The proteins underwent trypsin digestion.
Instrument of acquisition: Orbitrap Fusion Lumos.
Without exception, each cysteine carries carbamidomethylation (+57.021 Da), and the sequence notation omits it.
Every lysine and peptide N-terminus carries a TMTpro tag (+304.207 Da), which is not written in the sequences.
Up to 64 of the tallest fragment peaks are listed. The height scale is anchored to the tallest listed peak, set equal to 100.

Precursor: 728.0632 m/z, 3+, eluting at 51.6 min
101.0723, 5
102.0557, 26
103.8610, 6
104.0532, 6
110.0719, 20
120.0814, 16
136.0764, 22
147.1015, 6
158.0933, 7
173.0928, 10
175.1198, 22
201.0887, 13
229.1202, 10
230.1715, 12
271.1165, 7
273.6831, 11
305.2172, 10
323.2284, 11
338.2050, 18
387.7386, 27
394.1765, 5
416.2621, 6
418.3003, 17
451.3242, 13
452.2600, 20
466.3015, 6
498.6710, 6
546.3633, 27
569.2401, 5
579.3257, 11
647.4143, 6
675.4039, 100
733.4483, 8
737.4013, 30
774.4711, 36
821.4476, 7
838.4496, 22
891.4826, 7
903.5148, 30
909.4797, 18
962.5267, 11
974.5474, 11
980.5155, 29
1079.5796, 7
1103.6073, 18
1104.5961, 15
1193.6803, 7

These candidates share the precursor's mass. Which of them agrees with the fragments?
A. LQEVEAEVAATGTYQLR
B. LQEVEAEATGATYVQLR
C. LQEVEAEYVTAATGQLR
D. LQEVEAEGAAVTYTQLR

A; LQEVEAEVAATGTYQLR. Matched b and y ion counts: 15 for A, 10 for B, 10 for C and 10 for D.

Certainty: secure
Fragment ions: 675.4039: b3 | 774.4711: b4 | 737.4013: y6 | 903.5148: b5 | 980.5155: y9 | 546.3633: b2 | 102.0557: imm E | 838.4496: y7 | 175.1198: y1 | 136.0764: imm Y | 909.4797: y8 | 1103.6073: b7 | 418.3003: b1 | 201.0887: internal-EA | 579.3257: y4 | 974.5474: b6 | 173.0928: internal-AT | 305.2172: cleaved tag | 229.1202: internal-EV | 1079.5796: y10 | 891.4826: y8-H2O | 158.0933: y1-NH3 | 647.4143: a3 | 416.2621: y3 | 101.0723: imm Q